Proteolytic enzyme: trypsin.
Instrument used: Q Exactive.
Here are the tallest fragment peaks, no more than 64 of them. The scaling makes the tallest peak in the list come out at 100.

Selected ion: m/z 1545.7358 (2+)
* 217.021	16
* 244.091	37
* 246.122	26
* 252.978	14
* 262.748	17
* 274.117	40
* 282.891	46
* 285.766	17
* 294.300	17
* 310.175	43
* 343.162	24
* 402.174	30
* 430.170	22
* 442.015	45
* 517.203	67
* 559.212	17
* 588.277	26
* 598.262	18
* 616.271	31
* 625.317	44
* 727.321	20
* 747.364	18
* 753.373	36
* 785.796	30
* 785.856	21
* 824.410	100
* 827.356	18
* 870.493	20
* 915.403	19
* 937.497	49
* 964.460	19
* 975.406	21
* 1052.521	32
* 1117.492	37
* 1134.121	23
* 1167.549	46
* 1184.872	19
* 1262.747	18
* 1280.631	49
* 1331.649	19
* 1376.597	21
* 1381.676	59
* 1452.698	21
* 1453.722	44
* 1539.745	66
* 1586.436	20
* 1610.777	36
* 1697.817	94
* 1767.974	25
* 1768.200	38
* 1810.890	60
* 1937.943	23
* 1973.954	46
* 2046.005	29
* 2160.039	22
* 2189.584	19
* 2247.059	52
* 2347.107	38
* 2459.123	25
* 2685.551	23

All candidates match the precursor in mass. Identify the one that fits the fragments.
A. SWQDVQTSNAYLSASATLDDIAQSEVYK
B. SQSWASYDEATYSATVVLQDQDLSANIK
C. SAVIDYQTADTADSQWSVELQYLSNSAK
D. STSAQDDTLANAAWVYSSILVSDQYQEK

The answer is A, SWQDVQTSNAYLSASATLDDIAQSEVYK. Matched b and y ions: 21 for A, 0 for B, 0 for C and 0 for D.

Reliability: high, 99%
Marked peaks: 244.091 = internal-QD | 246.122 = a2 | 274.117 = b2 | 310.175 = y2 | 343.162 = internal-QDV | 402.174 = b3 | 430.170 = internal-WQD | 517.203 = b4 | 588.277 = a5 | 598.262 = b5-H2O | 616.271 = b5 | 625.317 = y5 | 753.373 = y6 | 824.410 = y7 | 827.356 = b7-H2O | 937.497 = y8 | 1052.521 = y9 | 1117.492 = b10 | 1167.549 = y10 | 1280.631 = y11 | 1376.597 = b12-NH3 | 1381.676 = y12 | 1452.698 = y13 | 1539.745 = y14 | 1610.777 = y15 | 1697.817 = y16 | 1810.890 = y17 | 1973.954 = y18 | 2347.107 = y22